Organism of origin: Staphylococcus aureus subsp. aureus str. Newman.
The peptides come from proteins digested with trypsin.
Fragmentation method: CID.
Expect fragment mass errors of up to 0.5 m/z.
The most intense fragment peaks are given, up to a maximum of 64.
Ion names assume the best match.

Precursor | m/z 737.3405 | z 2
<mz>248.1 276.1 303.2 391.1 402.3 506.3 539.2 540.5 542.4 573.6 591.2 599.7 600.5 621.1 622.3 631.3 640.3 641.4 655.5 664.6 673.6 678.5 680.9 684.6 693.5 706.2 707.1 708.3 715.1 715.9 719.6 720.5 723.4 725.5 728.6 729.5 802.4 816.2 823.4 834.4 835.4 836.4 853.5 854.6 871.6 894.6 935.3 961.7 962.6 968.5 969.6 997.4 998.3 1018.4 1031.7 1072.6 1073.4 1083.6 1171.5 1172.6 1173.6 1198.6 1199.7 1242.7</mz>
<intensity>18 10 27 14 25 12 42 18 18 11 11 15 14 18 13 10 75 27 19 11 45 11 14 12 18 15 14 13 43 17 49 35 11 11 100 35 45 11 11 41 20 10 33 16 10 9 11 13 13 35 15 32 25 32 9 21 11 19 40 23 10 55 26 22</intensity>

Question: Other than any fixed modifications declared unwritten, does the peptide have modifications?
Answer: Yes, carbamidomethylation on the N-terminus.

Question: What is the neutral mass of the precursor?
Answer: (m/z − 1.00728) × 2 = 1472.666 Da.

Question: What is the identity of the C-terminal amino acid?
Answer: R, that is, arginine.

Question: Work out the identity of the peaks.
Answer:
303.2 y3+ +AGR
402.3 y4+ +V
539.2 y5+ +H
640.3 y6+ +T
853.5 y8+ +NV
968.5 y9+ +D
1083.6 y10+ +D
542.4 y10++
1198.6 y11+ +D
673.6 y12++ +F
276.1 b2+ +(+57.02)-AF
391.1 b3+ +D
506.3 b4+ +D
834.4 b7+ +DNV
935.3 b8+ +T
1072.6 b9+ +H
1171.5 b10+ +V
1242.7 b11+ +A
728.6 precursor-H2O++
641.4 y6+ isotope
835.4 b7+ isotope
854.6 y8+ isotope
969.6 y9+ isotope
1073.4 b9+ isotope
1172.6 b10+ isotope
1199.7 y11+ isotope

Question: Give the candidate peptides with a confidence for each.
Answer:
1. (+57.02)-AFDDDNVTHVAGR (85%)
2. another sequence or form (15%)

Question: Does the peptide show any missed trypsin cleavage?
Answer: None were missed.